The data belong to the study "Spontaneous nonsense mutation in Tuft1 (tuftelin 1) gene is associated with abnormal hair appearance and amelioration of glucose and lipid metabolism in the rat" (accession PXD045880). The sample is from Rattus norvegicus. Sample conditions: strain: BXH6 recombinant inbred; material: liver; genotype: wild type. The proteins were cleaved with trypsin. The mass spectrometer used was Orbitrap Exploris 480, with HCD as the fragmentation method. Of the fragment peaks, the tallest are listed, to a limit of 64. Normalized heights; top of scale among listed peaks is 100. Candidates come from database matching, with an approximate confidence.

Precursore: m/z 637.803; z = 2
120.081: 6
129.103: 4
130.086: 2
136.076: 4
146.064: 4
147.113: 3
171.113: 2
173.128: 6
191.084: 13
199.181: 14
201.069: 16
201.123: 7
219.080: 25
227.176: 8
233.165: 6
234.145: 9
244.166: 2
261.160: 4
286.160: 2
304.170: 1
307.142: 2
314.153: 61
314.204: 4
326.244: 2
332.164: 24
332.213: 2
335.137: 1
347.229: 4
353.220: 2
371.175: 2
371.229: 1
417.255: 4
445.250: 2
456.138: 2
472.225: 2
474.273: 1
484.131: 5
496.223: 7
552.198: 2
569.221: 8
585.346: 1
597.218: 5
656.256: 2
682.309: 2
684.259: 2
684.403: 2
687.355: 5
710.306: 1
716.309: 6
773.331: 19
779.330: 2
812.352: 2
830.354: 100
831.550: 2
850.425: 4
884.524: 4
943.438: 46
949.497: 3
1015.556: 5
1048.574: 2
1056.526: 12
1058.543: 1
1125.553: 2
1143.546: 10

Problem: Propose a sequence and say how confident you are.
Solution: MSLLGGGYC[+45.9877]ISK
Confidence: 99%

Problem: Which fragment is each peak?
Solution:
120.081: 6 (?)
129.103: 4 (y1-H2O)
130.086: 2 (y1-NH3)
136.076: 4 (immonium Y)
146.064: 4 (?)
147.113: 3 (y1)
171.113: 2 (int(LG))
173.128: 6 (int(SL-CO))
191.084: 13 (a2)
199.181: 14 (int(LL-CO))
201.069: 16 (b2-H2O)
201.123: 7 (int(SL))
219.080: 25 (b2)
227.176: 8 (int(LL))
233.165: 6 (?)
234.145: 9 (y2)
244.166: 2 (?)
261.160: 4 (?)
286.160: 2 (?)
304.170: 1 (a3)
307.142: 2 (?)
314.153: 61 (b3-H2O)
314.204: 4 (?)
326.244: 2 (?)
332.164: 24 (b3)
332.213: 2 (?)
335.137: 1 (int(GGGY))
347.229: 4 (y3)
353.220: 2 (?)
371.175: 2 (?)
371.229: 1 (int(SLLG))
417.255: 4 (a4)
445.250: 2 (b4)
456.138: 2 (?)
472.225: 2 (y9²⁺)
474.273: 1 (?)
484.131: 5 (?)
496.223: 7 (y4)
552.198: 2 (?)
569.221: 8 (?)
585.346: 1 (?)
597.218: 5 (?)
656.256: 2 (?)
682.309: 2 (?)
684.259: 2 (?)
684.403: 2 (?)
687.355: 5 (?)
710.306: 1 (?)
716.309: 6 (y6)
773.331: 19 (y7)
779.330: 2 (?)
812.352: 2 (y8-H2O)
830.354: 100 (y8)
831.550: 2 (?)
850.425: 4 (?)
884.524: 4 (?)
943.438: 46 (y9)
949.497: 3 (?)
1015.556: 5 (?)
1048.574: 2 (?)
1056.526: 12 (y10)
1058.543: 1 (?)
1125.553: 2 (y11-H2O)
1143.546: 10 (y11)

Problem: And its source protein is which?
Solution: Retinol dehydrogenase 7 (Rdh7, P55006), residues 169 to 180.

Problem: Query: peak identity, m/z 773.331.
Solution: You are looking at y7 at m/z 773.331, which corresponds to the last 7 residues (GGYCISK), charge 1+.